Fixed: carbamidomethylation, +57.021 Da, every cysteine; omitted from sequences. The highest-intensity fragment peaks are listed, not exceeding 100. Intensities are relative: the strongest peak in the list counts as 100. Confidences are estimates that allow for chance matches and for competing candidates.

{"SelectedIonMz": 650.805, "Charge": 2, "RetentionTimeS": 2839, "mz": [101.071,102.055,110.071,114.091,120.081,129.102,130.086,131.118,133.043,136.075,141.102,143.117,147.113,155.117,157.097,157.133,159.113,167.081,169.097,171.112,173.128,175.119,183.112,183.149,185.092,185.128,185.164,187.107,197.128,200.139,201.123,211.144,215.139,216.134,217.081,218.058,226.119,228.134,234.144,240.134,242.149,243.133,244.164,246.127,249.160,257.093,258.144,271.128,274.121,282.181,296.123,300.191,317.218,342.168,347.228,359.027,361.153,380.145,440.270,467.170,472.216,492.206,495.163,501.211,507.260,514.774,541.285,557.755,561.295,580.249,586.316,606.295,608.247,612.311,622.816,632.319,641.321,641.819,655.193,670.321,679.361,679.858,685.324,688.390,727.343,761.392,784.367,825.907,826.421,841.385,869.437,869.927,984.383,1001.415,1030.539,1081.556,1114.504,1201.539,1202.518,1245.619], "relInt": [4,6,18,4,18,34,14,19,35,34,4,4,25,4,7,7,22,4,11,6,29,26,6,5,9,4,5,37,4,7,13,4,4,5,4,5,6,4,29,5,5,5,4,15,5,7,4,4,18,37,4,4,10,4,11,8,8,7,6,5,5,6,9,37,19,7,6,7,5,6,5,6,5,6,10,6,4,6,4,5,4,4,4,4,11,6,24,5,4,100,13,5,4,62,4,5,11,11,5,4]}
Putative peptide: VSLCGGGYCISK
Reliability: high, 99%
Alternative assignments: none found
Modified residues: only the fixed ones | Monoisotopic mass: 1299.5951 Da | Matched intensity: 62% | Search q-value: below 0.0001 | Source protein: Retinol dehydrogenase 7 (Rdh7, O88451) | Measured neutral mass: 1299.595 Da | Residues the ladder does not order: none
Peaks accounted for: 841.39 (y8+) | 1001.42 (y9+) | 501.21 (y9++) | 187.11 (b2+) | 282.18 (b3-H2O+) | 133.04 (imm C(cam)) | 129.10 (y1-H2O+) | 136.08 (imm Y) | 234.14 (y2+) | 173.13 (internal SL-CO) | 147.11 (y1+) | 784.37 (y7+) | 159.11 (a2+) | 507.26 (y4+) | 274.12 (internal LC) | 246.13 (internal LC-CO) | 130.09 (y1-NH3+) | 201.12 (internal SL) | 169.10 (b2-H2O+) | 1114.50 (y10+) | 727.34 (y6+) | 1201.54 (y11+) | 347.23 (y3+) | 361.15 (internal SLC) | 557.76 (y10++) | 492.21 (y9-H2O++) | 183.11 (internal SL-H2O) | 670.32 (y5+) | 216.13 (y2-H2O+) | 218.06 (internal CG) | 300.19 (b3+) | 984.38 (y9-NH3+)

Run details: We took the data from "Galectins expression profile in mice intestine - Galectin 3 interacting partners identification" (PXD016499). Sample from Mus musculus. Proteolysis was carried out with trypsin. Which fragmentation method? HCD.